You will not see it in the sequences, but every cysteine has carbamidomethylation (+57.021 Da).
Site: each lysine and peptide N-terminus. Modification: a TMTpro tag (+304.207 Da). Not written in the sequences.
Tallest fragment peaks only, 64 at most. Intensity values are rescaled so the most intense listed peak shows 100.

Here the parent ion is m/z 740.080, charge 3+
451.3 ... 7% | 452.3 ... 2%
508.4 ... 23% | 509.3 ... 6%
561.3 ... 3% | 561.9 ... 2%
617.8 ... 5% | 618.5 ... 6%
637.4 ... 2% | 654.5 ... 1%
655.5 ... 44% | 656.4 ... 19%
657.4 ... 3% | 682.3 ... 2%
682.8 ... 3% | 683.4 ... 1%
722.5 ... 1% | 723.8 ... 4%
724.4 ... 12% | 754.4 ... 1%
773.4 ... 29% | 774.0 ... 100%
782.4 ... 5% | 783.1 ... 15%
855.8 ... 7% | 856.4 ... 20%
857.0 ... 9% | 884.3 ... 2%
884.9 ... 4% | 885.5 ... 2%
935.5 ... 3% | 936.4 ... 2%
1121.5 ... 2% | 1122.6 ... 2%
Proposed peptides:
* TTEVAEWLETVFGK (high, 99%)
Modifications: only the fixed ones
Formula: C90[13C]14H162N18[15N]4O30
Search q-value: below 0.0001
Protein match: Aminopeptidase N (KY5_7107c, A0A291QL00)
Organism: Streptomyces formicae
Measured neutral mass: 2217.218 Da
Assignments:
451.3 ... 7% = y1 | 452.3 ... 2% = y1+i
508.4 ... 23% = y2 | 509.3 ... 6% = y2+i
561.3 ... 3% = b7²⁺ | 561.9 ... 2% = none
617.8 ... 5% = b8²⁺ | 618.5 ... 6% = none
637.4 ... 2% = y3-H2O | 654.5 ... 1% = none
655.5 ... 44% = y3 | 656.4 ... 19% = y3+i
657.4 ... 3% = none | 682.3 ... 2% = b9²⁺
682.8 ... 3% = none | 683.4 ... 1% = none
722.5 ... 1% = none | 723.8 ... 4% = none
724.4 ... 12% = none | 754.4 ... 1% = none
773.4 ... 29% = b11-H2O²⁺ | 774.0 ... 100% = none
782.4 ... 5% = b11²⁺ | 783.1 ... 15% = none
855.8 ... 7% = none | 856.4 ... 20% = y12²⁺ or b12²⁺
857.0 ... 9% = none | 884.3 ... 2% = none
884.9 ... 4% = none | 885.5 ... 2% = none
935.5 ... 3% = b6 | 936.4 ... 2% = b6+i
1121.5 ... 2% = b7 | 1122.6 ... 2% = none

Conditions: Material from Streptomyces formicae was analysed. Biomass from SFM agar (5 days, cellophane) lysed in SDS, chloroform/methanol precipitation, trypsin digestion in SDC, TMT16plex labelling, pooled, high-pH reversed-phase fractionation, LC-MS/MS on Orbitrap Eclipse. Recorded for this sample: material: whole-cell biomass; medium: SFM agar; time: 5 days growth. Proteolysis was carried out with trypsin. Fragmentation: CID; instrument: Orbitrap Eclipse. Low-resolution MS/MS; allow 0.5 m/z on fragment masses.